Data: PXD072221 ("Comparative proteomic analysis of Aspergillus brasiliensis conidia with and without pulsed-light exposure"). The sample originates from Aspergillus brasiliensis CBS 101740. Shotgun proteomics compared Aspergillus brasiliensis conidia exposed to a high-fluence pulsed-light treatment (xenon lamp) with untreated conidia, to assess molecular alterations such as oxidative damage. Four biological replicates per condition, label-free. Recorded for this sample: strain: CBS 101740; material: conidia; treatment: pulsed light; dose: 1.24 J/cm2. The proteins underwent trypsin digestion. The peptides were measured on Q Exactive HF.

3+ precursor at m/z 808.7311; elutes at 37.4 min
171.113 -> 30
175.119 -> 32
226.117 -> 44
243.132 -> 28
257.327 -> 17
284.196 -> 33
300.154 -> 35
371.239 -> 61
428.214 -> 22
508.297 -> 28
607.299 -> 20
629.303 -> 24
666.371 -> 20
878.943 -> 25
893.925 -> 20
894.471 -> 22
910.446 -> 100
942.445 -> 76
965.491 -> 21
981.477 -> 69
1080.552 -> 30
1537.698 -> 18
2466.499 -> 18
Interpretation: GLLEGAPQM(+15.99)GM(+15.99)GGIVSNNGTHPVR
Match confidence: 90%
Not ruled out: n/a
Intensity explained: 76% | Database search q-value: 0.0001 | Source protein: K Homology domain-containing protein (ASPBRDRAFT_124510, A0A1L9UMA1) | Protein's organism: Aspergillus brasiliensis | Precursor neutral mass: 2423.171 Da | Residues the ladder does not order: G1-L2, E4-A6, Q8-I14, S16-N18, G19-T20, P22-V23
Fragment annotation: 171.113 -> b2 | 175.119 -> y1 | 226.117 -> int(PQ) | 243.132 -> int(LE) | 284.196 -> b3 | 300.154 -> int(LEG) | 371.239 -> y3 | 508.297 -> y4 | 666.371 -> y6 | 893.925 -> y17^2 | 910.446 -> y18-64^2 | 942.445 -> y18^2 | 981.477 -> y9 | 1080.552 -> y10